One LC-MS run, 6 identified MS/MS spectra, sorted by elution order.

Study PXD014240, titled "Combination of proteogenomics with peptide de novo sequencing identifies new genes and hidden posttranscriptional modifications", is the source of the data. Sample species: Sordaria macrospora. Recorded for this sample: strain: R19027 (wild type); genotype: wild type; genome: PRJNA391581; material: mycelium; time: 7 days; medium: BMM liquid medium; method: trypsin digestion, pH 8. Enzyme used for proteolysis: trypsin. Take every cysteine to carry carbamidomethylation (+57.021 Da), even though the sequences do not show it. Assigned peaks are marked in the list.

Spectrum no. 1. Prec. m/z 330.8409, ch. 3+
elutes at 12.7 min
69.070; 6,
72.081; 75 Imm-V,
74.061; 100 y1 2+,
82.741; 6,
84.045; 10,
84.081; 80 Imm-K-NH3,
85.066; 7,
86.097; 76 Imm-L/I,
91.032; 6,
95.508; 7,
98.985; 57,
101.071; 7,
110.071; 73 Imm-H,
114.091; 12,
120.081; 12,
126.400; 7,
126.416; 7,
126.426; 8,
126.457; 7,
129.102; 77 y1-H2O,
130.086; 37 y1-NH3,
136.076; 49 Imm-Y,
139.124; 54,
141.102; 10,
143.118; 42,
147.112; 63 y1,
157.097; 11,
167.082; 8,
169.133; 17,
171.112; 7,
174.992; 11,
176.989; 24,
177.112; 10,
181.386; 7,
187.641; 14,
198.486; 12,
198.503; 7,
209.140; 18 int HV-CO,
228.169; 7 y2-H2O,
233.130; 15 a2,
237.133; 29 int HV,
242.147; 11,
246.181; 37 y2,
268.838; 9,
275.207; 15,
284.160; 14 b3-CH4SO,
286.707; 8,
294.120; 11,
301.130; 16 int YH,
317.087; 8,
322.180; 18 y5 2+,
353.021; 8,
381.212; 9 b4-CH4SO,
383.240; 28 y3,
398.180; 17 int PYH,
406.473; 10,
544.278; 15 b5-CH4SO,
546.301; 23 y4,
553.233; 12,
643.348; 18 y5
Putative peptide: M[Oxidation]LSPYHVK 0.99
Protein: Cut9 interacting protein Scn1 (SMACR_01680, A0A8S8ZYQ2) | Species: Sordaria macrospora | Observed mass: 989.501 Da | Stretches of unproven order: M1-S3

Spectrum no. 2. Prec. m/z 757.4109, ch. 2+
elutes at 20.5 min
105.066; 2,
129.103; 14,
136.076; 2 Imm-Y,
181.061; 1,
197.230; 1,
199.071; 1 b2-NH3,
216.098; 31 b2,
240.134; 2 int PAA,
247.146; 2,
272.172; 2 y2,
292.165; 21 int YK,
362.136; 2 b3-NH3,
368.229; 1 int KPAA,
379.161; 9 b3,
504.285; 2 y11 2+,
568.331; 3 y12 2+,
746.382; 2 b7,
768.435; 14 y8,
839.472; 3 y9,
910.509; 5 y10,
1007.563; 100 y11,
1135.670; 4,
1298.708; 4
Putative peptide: SQYKPAAPAAASVPR 0.99
Protein: Leukotriene A-4 hydrolase homolog (SMACR_09169, A0A8S9A0X3) | Species: Sordaria macrospora | Observed mass: 1512.807 Da | Stretches of unproven order: S1-Q2, P8-V13, P14-R15

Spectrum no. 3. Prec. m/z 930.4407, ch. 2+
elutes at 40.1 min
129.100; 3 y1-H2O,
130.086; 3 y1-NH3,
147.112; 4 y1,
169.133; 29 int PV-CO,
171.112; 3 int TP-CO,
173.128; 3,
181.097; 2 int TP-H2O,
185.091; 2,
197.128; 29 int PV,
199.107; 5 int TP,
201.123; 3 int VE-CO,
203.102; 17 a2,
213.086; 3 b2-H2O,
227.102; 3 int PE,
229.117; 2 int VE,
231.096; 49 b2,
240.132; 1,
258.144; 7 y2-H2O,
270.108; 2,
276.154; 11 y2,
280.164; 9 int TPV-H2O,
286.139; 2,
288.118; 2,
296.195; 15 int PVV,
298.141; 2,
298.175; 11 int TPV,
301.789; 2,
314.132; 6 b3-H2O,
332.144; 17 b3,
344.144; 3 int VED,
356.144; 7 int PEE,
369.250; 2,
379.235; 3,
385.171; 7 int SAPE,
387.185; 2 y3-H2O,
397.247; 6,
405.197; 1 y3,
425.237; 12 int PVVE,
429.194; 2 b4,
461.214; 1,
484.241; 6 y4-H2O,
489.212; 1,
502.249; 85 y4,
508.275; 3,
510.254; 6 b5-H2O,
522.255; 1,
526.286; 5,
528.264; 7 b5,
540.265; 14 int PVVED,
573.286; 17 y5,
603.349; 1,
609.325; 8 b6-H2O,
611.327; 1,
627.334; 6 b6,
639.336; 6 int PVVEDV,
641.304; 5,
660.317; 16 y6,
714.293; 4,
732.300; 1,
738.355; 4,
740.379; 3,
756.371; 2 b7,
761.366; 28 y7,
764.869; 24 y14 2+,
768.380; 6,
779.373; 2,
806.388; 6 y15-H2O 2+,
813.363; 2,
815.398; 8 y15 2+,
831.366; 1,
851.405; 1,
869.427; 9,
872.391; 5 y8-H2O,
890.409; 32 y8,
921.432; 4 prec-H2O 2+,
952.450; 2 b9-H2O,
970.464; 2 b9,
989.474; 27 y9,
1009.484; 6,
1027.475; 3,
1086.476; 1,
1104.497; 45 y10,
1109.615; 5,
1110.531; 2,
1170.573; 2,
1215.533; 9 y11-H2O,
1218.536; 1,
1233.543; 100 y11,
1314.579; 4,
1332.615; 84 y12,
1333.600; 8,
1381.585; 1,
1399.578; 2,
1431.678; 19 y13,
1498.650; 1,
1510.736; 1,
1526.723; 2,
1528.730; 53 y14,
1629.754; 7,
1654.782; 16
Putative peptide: TETPVVEDVETSAPEEK 0.99
Protein: Uncharacterized protein (SMACR_03978, A0A8S9A0S3) | Species: Sordaria macrospora | Observed mass: 1858.867 Da | Stretches of unproven order: T1-E2

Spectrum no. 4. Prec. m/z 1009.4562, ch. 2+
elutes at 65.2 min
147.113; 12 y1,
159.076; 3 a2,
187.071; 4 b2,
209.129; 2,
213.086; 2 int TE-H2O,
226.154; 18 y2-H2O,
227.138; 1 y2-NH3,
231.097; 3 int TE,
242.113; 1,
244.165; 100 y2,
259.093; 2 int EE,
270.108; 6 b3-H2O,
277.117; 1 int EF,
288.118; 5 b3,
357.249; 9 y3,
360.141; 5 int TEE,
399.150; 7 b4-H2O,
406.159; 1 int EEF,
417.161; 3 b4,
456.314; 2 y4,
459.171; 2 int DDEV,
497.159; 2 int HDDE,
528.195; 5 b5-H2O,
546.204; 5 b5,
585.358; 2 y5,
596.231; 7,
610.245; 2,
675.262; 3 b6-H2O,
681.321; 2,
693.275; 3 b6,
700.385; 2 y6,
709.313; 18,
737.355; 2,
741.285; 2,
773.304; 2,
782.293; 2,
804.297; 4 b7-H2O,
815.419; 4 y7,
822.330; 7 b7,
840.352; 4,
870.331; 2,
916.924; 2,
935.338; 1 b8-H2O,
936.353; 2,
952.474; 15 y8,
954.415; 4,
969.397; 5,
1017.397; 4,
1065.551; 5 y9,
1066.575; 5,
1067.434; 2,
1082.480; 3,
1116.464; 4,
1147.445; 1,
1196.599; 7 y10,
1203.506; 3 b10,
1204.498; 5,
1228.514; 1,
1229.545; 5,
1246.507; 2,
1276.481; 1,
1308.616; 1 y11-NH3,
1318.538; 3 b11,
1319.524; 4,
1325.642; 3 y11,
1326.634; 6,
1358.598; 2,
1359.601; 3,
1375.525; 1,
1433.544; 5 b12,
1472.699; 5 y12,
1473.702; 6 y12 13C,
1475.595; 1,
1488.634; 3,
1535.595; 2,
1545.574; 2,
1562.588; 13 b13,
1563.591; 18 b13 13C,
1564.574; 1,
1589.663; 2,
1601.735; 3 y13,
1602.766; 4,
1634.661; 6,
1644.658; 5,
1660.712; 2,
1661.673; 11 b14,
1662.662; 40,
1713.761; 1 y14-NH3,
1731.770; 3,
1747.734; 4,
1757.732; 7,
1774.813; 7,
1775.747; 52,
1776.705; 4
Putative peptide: DATEEFEMLHDDEVIPK 0.99
Protein: fumarate reductase (NADH) (SMACR_05782, A0A8S8ZKZ3) | Species: Sordaria macrospora | Observed mass: 2016.898 Da | Stretches of unproven order: D1-A2

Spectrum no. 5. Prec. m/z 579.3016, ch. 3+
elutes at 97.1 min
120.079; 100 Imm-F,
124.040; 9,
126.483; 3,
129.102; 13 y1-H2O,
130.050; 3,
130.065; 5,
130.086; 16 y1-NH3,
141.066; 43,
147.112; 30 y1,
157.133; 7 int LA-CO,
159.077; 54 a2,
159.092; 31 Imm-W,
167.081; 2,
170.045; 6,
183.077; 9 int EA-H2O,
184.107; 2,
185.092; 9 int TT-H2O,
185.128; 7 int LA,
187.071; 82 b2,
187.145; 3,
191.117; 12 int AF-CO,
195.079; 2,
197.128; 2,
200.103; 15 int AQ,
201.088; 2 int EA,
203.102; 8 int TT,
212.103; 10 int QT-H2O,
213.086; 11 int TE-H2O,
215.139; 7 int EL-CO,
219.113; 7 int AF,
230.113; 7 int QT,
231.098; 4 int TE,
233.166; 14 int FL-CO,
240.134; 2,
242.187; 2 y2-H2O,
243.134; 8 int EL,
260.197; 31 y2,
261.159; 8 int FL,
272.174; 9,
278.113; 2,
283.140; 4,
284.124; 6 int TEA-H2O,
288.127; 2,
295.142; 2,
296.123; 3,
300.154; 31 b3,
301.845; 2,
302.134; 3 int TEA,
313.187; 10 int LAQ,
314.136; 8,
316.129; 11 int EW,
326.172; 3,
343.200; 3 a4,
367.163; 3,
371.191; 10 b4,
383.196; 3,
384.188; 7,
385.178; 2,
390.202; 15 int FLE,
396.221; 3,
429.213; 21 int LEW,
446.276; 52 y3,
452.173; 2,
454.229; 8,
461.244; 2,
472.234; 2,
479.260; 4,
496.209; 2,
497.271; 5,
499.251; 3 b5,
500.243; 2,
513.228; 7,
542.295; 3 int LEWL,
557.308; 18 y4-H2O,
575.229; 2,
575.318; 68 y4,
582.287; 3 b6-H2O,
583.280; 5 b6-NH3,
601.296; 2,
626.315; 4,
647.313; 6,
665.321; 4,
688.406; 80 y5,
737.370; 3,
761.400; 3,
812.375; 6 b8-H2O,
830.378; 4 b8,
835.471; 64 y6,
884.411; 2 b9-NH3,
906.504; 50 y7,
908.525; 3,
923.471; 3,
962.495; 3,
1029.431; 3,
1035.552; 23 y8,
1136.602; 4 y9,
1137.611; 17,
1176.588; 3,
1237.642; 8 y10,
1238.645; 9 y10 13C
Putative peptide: GELAQTTEAFLEWLK 0.99
Protein: DUF676 domain-containing protein (SMACR_07853, A0A8S8ZFI6) | Species: Sordaria macrospora | Observed mass: 1734.883 Da | Stretches of unproven order: G1-E2

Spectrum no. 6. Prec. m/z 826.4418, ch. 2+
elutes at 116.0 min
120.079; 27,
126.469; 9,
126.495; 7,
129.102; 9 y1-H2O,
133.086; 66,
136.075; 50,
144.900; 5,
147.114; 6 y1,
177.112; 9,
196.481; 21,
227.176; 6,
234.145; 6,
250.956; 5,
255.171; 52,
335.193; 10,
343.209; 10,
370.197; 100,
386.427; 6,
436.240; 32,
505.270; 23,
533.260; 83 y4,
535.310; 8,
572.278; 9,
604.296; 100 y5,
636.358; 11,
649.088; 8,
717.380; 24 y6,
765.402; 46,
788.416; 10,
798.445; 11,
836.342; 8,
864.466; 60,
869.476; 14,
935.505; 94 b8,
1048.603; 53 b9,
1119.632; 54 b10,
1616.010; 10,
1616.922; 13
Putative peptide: LDADHKVRLAEQEK 0.85
Protein: YAG7-like dimerisation domain-containing protein (SMACR_08269, A0A8S8ZRD1) | Species: Sordaria macrospora | Observed mass: 1650.869 Da | Stretches of unproven order: L1-R8, E11-E13